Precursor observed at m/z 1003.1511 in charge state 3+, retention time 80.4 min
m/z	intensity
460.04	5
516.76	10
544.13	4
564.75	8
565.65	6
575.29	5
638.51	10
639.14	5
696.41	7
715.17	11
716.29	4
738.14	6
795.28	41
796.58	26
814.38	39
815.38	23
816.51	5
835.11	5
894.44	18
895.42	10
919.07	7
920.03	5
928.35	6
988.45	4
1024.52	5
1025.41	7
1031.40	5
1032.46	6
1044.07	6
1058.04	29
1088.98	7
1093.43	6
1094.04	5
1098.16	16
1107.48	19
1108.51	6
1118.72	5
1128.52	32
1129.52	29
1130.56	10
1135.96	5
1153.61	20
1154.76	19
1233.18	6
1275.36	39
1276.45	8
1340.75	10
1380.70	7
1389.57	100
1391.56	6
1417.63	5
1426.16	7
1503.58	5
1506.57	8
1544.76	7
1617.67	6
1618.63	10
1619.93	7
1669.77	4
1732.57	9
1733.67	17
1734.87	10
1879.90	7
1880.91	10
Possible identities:
  (tmt)-NTVGNVPLEWYDDFPHVGYDLDGR (prob. 99%)
Modifications: a TMT 6/10/11-plex tag on the N-terminus; Elemental formula: C134[13C]4H196N33[15N]O42; Calculated monoisotopic mass: 3006.4351 Da; Precursor error: -1.2 ppm; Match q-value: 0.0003; Species: Homo sapiens; Observed mass: 3006.431 Da; Order not fixed by the main ion series: N1-V3, G4-N5, P7-L8, Y11-D12, L21-R24
Marked peaks: 460.04 -> y4, 575.29 -> y5 +D, 738.14 -> y6 +Y, 795.28 -> y7 +G, 894.44 -> y8 +V, 1031.40 -> y9 +H, 1128.52 -> y10 +P, 564.75 -> y10(2+), 1275.36 -> y11 +F, 638.51 -> y11(2+), 835.11 -> y14(2+) +YDD, 544.13 -> b3 +(tmt)-NTV, 715.17 -> b5 +GN, 814.38 -> b6 +V, 1024.52 -> b8 +PL, 1153.61 -> b9 +E, 1617.67 -> b12 +WYD, 1732.57 -> b13 +D, 1879.90 -> b14 +F, 1107.48 -> b17(2+) +PHV, 716.29 -> b5 M+1, 815.38 -> b6 M+1, 895.42 -> y8 M+1, 1129.52 -> y10 M+1, 1276.45 -> y11 M+1, 1880.91 -> b14 M+1

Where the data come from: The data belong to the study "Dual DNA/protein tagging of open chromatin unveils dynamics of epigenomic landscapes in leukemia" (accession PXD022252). The sample material stems from Homo sapiens. The sample: material: nuclear lysate; extract: streptavidin enrichment of biotin-tagged chromatin proteins. Protease for the digest: trypsin. Acquisition: CID on LTQ Orbitrap. Expect fragment mass errors of up to 0.5 m/z.